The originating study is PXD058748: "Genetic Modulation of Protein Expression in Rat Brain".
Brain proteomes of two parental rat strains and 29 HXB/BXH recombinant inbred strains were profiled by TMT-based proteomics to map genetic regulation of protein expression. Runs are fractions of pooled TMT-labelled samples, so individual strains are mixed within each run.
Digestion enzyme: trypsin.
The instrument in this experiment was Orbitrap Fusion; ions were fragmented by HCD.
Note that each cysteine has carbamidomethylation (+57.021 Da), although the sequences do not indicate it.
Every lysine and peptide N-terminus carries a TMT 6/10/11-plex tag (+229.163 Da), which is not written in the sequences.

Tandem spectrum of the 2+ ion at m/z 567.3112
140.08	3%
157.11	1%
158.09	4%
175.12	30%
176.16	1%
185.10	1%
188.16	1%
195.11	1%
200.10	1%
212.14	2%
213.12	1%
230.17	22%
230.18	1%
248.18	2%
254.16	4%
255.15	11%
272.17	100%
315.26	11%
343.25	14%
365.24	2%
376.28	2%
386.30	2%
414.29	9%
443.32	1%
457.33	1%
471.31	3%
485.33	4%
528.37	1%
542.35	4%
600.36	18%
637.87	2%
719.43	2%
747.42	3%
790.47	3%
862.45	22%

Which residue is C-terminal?
Arginine [R].

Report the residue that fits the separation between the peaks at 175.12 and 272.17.
The spacing of 97.05 matches proline (P), whose residue mass is 97.05.

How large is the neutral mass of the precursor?
With 1.00728 as the proton mass, (m/z − 1.00728) × 2 = 1132.608 Da.

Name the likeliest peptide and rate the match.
{"IAADFDPR": "99%"}

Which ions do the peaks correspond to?
y2 (272.17) | y1 (175.12) | tag ion (230.17) | b6 (862.45) | b4 (600.36) | b1 (343.25) | y2-17 (255.15) | a1 (315.26) | b2 (414.29) | y2-18 (254.16) | b3 (485.33) | y1-17 (158.09) | b5 (747.42) | a5 (719.43) | a2 (386.30) | a3 (457.33) | y1-18 (157.11)

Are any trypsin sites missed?
Zero.

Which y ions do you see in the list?
y1 and y2.